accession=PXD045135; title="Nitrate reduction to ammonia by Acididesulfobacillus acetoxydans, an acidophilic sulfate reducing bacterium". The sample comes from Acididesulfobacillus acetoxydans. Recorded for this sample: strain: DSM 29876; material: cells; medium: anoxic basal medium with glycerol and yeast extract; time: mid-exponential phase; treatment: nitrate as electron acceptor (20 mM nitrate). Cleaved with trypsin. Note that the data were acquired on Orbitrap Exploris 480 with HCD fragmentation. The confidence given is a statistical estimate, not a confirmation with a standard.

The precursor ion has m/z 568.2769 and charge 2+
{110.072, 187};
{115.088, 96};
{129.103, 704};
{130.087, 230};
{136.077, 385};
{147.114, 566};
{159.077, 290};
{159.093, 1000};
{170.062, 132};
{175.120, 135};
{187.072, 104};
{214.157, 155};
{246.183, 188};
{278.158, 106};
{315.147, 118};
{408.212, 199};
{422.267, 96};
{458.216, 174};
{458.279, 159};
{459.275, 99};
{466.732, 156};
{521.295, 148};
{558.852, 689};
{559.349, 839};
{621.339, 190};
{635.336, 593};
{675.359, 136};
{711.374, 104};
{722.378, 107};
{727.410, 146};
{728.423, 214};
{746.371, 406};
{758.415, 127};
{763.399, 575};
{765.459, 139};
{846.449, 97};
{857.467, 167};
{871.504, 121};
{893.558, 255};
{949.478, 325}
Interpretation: DAWQNLSSSK
Estimated confidence: firm
Formula: C48H74N14O18
Precursor error: +7.7 ppm
Bonds covered: 6 of 9
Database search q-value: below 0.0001
Protein match: BREX system P-loop protein BrxC (DEACI_0022, A0A8S0WR72)
Protein positions: 1162-1171
Taxon: Acididesulfobacillus acetoxydans
Stretches of unproven order: D1-A2
Annotation:
ion	m/z
y1-H2O	129.10
y1-NH3	130.09
y1	147.11
a2	159.08
imm. W	159.09
b2	187.07
internal WQ	315.15
y4	408.21
y8-NH3 2+	466.73
y5	521.30
y6	635.34
y7-NH3	746.37
y7	763.40
y8	949.48